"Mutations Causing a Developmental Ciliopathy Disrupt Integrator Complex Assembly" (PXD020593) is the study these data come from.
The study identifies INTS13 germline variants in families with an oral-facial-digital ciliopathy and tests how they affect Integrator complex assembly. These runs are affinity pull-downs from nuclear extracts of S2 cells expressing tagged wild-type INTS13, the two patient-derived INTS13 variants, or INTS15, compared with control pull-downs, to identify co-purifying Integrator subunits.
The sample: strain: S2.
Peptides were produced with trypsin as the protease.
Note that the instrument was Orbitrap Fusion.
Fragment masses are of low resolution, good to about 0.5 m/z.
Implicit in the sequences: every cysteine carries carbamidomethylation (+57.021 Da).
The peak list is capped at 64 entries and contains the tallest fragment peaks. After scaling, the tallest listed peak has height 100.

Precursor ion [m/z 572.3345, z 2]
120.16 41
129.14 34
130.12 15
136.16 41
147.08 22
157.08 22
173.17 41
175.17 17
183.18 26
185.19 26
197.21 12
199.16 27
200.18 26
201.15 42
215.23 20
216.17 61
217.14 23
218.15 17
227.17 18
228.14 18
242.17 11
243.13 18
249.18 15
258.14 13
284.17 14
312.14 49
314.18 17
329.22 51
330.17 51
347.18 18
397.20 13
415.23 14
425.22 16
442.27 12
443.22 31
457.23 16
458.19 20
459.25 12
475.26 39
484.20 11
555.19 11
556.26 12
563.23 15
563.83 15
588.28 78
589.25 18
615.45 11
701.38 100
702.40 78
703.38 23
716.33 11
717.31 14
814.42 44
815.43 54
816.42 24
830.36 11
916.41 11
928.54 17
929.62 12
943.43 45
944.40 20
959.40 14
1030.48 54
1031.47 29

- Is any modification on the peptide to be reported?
  No, nothing to report.

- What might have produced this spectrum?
  1. LSEILIQEAK: 99%

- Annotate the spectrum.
  129.14 [y1-H2O], 147.08 [y1], 173.17 [a2], 183.18 [b2-H2O], 201.15 [b2], 218.15 [y2], 312.14 [b3-H2O], 330.17 [b3], 347.18 [y3], 415.23 [a4], 425.22 [b4-H2O], 443.22 [b4], 457.23 [y4-H2O], 458.19 [y4-NH3], 475.26 [y4], 556.26 [b5], 563.23 [prec-H2O++], 588.28 [y5], 589.25 [y5 M+1], 701.38 [y6], 814.42 [y7], 943.43 [y8], 944.40 [y8 M+1], 1030.48 [y9], 1031.47 [y9 M+1]